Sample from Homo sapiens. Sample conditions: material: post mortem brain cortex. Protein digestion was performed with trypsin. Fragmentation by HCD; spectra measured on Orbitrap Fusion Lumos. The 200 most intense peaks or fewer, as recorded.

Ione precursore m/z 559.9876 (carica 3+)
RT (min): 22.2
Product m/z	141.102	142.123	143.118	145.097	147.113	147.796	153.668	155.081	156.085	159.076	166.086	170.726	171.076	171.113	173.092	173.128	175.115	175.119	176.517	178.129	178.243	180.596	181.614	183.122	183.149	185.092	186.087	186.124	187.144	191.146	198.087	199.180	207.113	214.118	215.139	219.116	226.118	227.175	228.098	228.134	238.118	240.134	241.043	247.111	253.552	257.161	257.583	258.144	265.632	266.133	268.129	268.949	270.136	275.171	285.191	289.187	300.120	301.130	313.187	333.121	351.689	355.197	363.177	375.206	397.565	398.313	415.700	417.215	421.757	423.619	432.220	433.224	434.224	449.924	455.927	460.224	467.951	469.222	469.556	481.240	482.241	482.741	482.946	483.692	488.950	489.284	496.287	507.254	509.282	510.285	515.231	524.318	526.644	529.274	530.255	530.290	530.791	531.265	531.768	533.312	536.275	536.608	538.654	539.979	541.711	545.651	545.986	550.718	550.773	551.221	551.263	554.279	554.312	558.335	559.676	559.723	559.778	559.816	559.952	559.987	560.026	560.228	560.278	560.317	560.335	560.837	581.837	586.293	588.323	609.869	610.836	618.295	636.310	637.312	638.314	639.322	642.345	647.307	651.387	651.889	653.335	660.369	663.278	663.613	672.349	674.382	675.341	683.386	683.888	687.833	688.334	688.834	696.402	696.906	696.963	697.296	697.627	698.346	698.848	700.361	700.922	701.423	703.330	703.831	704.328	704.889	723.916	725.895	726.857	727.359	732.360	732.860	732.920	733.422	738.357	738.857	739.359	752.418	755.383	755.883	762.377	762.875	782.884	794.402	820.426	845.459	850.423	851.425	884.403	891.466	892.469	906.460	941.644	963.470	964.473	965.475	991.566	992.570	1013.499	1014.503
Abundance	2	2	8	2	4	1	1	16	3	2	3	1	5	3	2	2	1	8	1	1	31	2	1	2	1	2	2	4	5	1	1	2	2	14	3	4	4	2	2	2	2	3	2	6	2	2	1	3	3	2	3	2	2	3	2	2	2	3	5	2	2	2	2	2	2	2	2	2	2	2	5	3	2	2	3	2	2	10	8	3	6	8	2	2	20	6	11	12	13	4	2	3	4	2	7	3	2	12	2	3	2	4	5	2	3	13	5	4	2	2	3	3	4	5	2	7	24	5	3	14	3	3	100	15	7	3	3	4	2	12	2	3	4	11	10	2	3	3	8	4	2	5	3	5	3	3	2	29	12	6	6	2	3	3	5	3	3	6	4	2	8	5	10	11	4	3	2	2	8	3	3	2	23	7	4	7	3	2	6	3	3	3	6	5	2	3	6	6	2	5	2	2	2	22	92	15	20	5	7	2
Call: [+43.0058]-GLVM[+15.9949]VKPGSIKPHQK [probable, 85%]; none of these [unlikely, 15%]
Error: +0.8 ppm | Explained intensity: 23% | Bond coverage: 8 of 14 | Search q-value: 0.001 | Source protein: Elongation factor Tu, mitochondrial (TUFM, P49411) | Residues: 340-354 | Measured neutral mass: 1676.941 Da | Stretches of unproven order: V5-K6, P7-K11, P12-H13
Assignments: {"147.113": "y1", "186.124": "a2", "214.118": "b2", "257.161": "y2-H2O", "258.144": "y2-NH3", "275.171": "y2", "285.191": "a3", "313.187": "b3", "355.197": "internal-PGSI", "363.177": "internal-PHQ", "375.206": "internal-M[+15.9949]VK", "455.927": "y12^3+", "460.224": "b4", "488.950": "y13^3+", "489.284": "y13^3+ isotope", "496.287": "y9^2+", "509.282": "y4", "510.285": "y4 isotope", "526.644": "y14^3+", "538.654": "parent-CH4SO^3+", "554.312": "parent-NH3^3+", "559.987": "parent^3+", "609.869": "y11^2+", "651.387": "y12-CH4SO^2+", "651.889": "y12-CH4SO^2+ isotope", "674.382": "y12-H2O^2+", "683.386": "y12^2+", "683.888": "y12^2+ isotope", "700.922": "y13-CH4SO^2+", "701.423": "y13-CH4SO^2+ isotope", "723.916": "y13-H2O^2+", "732.920": "y13^2+", "733.422": "y13^2+ isotope", "991.566": "y9", "992.570": "y9 isotope"}